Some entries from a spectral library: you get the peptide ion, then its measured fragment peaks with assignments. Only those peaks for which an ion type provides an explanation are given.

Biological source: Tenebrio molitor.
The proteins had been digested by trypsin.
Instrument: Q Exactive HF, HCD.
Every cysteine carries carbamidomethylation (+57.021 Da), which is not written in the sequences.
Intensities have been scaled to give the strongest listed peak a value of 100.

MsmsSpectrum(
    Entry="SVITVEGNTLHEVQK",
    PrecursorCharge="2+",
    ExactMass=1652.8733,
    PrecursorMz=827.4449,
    ions=[(129.1025, 33, "y1-H2O"), (147.1131, 22, "y1"), (159.1130, 61, "a2"), (173.1284, 20, "int TV-CO"), (187.1079, 100, "b2"), (197.1286, 17, "int IT-H2O"), (201.1238, 17, "int TV"), (215.1391, 35, "int IT"), (258.1450, 16, "y2-NH3"), (275.1711, 15, "y2"), (300.1921, 36, "b3"), (374.2404, 17, "y3"), (383.2289, 73, "b4-H2O"), (401.2397, 38, "b4"), (482.2986, 27, "b5-H2O"), (503.2823, 22, "y4"), (640.3426, 43, "y5"), (677.8528, 23, "y12²⁺"), (734.3958, 17, "y13²⁺"), (1025.5391, 73, "y9"), (1136.5723, 19, "y10-H2O"), (1154.5833, 79, "y10"), (1253.6503, 45, "y11"), (1354.6991, 55, "y12")]
)
Confidence in the match: high

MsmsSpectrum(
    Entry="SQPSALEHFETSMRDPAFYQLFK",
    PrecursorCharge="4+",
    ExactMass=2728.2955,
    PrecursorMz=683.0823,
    ions=[(110.0715, 17, "imm H"), (120.0809, 53, "imm F"), (129.1022, 29, "y1-H2O"), (130.0864, 20, "y1-NH3"), (136.0757, 29, "imm Y"), (147.1127, 34, "y1"), (157.0972, 15, "int PS-CO"), (167.0814, 12, "int PS-H2O"), (185.0918, 16, "int PS"), (188.1026, 10, "a2"), (199.0715, 24, "b2-NH3"), (216.0977, 100, "b2"), (238.1183, 22, "int PSA-H2O"), (256.1289, 29, "int PSA"), (294.1808, 43, "y2"), (369.2134, 11, "int PSAL"), (407.2658, 15, "y3"), (498.2550, 15, "int PSALE"), (629.3099, 10, "y21⁴⁺"), (635.3137, 14, "int PSALEH"), (777.3812, 17, "y19³⁺"), (802.4048, 14, "y13²⁺"), (806.3841, 34, "y20³⁺"), (838.7437, 52, "y21³⁺"), (866.9203, 16, "y14²⁺"), (940.4581, 27, "y15²⁺"), (1008.9864, 31, "y16²⁺"), (1013.5434, 22, "y8"), (1073.5129, 21, "y17²⁺")]
)
Confidence in the match: high

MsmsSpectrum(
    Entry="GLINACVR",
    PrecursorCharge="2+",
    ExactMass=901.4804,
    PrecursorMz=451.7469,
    ions=[(143.1180, 100, "a2"), (158.0922, 9, "y1-NH3"), (171.1128, 21, "b2"), (175.1190, 42, "y1"), (256.2016, 10, "a3"), (434.2177, 13, "y3"), (505.2560, 29, "y4"), (619.2985, 86, "y5"), (732.3838, 41, "y6")]
)
Confidence in the match: high

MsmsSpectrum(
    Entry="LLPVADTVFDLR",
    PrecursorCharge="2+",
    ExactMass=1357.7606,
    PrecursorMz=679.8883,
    ions=[(120.0809, 46, "imm F"), (169.1334, 95, "int PV-CO"), (175.1189, 36, "y1"), (197.1283, 47, "int PV"), (199.1804, 43, "a2"), (201.1235, 19, "int TV"), (227.1755, 18, "b2"), (268.1653, 19, "int PVA"), (288.2025, 74, "y2"), (383.1898, 16, "int PVAD"), (550.3007, 12, "y4"), (566.8029, 24, "y10²⁺"), (649.3724, 10, "y5"), (750.4159, 30, "y6"), (865.4413, 30, "y7"), (936.4785, 100, "y8"), (1035.5455, 28, "y9"), (1132.6011, 41, "y10")]
)
Confidence in the match: high